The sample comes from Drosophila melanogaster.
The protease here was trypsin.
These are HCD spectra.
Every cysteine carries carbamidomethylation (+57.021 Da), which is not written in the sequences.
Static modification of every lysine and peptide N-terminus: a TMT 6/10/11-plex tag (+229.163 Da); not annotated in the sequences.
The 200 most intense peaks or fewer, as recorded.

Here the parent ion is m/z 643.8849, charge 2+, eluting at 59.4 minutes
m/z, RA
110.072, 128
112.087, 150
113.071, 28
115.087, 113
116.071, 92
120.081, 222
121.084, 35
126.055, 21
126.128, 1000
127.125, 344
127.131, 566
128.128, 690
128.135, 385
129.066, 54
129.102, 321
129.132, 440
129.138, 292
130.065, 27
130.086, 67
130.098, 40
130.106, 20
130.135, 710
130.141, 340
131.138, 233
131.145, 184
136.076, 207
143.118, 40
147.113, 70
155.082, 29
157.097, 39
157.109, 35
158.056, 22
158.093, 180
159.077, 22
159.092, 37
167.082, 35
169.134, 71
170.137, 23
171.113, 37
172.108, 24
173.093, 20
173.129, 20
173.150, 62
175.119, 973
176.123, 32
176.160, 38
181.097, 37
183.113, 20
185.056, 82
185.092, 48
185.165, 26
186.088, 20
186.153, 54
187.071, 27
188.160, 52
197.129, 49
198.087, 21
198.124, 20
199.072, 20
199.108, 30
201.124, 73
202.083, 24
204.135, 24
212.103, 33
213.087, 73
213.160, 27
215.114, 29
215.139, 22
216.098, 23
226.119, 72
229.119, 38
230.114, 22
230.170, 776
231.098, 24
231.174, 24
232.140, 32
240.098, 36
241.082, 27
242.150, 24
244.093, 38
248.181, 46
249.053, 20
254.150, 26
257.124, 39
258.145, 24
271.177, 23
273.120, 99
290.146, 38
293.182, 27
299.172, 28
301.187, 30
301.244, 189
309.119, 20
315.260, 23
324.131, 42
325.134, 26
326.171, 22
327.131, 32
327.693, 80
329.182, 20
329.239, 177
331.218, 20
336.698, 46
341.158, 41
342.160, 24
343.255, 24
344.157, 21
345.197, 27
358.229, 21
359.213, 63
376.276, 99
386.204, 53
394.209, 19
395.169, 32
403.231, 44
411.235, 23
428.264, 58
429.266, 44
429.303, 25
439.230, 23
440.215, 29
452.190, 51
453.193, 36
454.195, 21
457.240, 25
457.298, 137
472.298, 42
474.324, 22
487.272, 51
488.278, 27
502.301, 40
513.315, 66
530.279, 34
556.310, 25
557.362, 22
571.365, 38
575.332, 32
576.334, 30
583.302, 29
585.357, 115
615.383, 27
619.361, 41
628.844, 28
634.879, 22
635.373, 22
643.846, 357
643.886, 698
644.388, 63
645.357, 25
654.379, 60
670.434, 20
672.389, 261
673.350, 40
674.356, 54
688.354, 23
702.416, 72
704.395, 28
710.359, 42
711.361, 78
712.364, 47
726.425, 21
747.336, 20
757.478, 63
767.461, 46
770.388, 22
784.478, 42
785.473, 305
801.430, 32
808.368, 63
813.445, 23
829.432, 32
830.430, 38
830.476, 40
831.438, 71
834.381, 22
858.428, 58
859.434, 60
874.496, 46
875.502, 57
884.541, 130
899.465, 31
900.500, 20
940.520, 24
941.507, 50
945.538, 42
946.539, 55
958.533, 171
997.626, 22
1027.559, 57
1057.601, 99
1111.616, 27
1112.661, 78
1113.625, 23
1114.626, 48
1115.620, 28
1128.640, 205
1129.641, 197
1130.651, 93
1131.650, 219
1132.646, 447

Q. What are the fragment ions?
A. 175.119 (y1 +R); 290.146 (y2 +D); 403.231 (y3 +L); 502.301 (y4 +V); 615.383 (y5 +L); 702.416 (y6 +S); 830.476 (y7 +Q); 958.533 (y8 +Q); 329.239 (b1 +V); 457.298 (b2 +Q); 585.357 (b3 +Q); 672.389 (b4 +S); 785.473 (b5 +L); 884.541 (b6 +V); 997.626 (b7 +L); 1112.661 (b8 +D); 157.109 (y1-H2O); 158.093 (y1-NH3); 273.120 (y2-NH3); 386.204 (y3-NH3); 813.445 (y7-NH3); 940.520 (y8-H2O); 941.507 (y8-NH3); 654.379 (b4-H2O); 767.461 (b5-H2O); 301.244 (a1); 429.303 (a2); 557.362 (a3); 757.478 (a5); 634.879 (prec-H2O^2+); 635.373 (prec-NH3^2+); 643.886 (prec^2+); 329.182 (QSL internal); 344.157 (QQS internal); 457.240 (QQSL internal); 112.087 (imm R-NH3); 230.170 (whole tag); 126.128 (reporter ion); 127.125 (reporter ion); 127.131 (reporter ion); 128.128 (reporter ion); 128.135 (reporter ion); 129.132 (reporter ion); 129.138 (reporter ion); 130.135 (reporter ion); 130.141 (reporter ion); 131.138 (reporter ion); 131.145 (reporter ion); 176.123 (y1 iso1); 231.174 (whole tag iso1); 644.388 (prec^2+ iso1)

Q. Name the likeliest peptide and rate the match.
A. VQQSLVLDR 99%

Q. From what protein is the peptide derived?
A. Protein MBD-R2 (MBD-R2, Q9VGA4), residues 1096 to 1104.

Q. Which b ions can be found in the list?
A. b1, b2, b3, b4, b5, b6, b7 and b8.